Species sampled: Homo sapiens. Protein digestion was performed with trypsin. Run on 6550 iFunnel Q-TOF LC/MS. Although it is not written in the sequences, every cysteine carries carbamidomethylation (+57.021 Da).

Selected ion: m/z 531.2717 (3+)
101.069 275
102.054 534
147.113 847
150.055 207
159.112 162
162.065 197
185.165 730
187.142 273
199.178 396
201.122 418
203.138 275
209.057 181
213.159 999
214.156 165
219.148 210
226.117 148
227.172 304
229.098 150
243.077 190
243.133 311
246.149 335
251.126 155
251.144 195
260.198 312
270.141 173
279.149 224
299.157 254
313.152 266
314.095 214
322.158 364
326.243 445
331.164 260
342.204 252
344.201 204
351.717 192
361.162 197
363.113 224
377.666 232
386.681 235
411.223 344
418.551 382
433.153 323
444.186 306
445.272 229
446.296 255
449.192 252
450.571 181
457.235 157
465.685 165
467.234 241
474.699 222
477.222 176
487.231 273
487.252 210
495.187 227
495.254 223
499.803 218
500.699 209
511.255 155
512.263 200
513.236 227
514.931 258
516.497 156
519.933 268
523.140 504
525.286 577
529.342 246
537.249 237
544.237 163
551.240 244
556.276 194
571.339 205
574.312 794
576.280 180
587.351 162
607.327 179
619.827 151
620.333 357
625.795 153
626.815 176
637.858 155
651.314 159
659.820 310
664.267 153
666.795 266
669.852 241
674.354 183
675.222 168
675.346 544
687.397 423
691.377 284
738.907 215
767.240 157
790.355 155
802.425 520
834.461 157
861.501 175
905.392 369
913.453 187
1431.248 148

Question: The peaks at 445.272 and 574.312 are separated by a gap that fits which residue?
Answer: The residue matching the gap of 129.040 is glutamate (E), residue mass 129.043.

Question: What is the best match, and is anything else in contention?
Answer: VLEMTSEDLENALK
Conf.: probable, 90%

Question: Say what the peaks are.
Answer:
- 102.054: immonium E
- 147.113: y1+
- 185.165: a2+
- 213.159: b2+
- 260.198: y2+
- 279.149: y5-NH3++
- 342.204: b3+
- 344.201: y6++
- 433.153: internal TSED
- 445.272: y4+
- 457.235: y8-H2O++
- 556.276: b5-H2O+
- 574.312: y5+
- 625.795: y11++
- 687.397: y6+
- 790.355: b7+
- 802.425: y7+
- 905.392: b8+
- 913.453: y8-H2O+

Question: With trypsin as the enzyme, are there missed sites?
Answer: There are none.

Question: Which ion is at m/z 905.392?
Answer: The peak at m/z 905.392 comes from b8+, that is, the first 8 residues (VLEMTSED), charge 1+.

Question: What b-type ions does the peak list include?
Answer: b2, b3, b7 and b8.

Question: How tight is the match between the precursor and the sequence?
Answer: m/z (calc) = 531.2676; error = +7.6 ppm.